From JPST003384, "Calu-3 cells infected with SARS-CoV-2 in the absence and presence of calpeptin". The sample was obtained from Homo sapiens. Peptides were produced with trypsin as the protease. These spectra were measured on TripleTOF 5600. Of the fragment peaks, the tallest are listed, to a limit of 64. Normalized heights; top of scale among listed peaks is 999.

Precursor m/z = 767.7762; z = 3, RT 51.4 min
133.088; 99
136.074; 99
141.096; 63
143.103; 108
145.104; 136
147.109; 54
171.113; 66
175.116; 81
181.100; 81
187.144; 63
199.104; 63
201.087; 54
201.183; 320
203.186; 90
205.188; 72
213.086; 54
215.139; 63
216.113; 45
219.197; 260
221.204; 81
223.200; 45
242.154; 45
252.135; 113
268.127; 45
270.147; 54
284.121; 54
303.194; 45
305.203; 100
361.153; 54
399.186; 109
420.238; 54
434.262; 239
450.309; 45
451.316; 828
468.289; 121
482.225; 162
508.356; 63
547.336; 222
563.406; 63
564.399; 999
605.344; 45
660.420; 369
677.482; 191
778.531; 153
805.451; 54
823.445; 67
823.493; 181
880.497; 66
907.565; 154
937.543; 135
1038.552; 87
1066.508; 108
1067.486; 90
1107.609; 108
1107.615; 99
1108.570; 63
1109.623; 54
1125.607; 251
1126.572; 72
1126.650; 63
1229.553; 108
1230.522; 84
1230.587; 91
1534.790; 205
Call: (itraq8)-ELLYGGTSPTAETILK(itraq8) (prob. 99%)
Calculated mass: 2300.3089 Da
Intensity explained: 47%
Bond coverage: 10 of 15
Source protein: Double-stranded RNA-binding protein Staufen homolog 1 (STAU1, O95793)
Precursor neutral mass: 2300.307 Da
Residues the ladder does not order: E1-L2, G6-S8, P9-A11
Assignments:
  136.07 imm Y
  187.14 internal TI-CO
  201.09 internal AE
  215.14 internal TI
  399.19 internal PTAE
  451.32 y1
  547.34 b2
  564.40 y2
  660.42 b3
  677.48 y3
  778.53 y4
  823.49 b4
  880.50 b5
  907.57 y5
  1107.61 b8-H2O
  1125.61 b8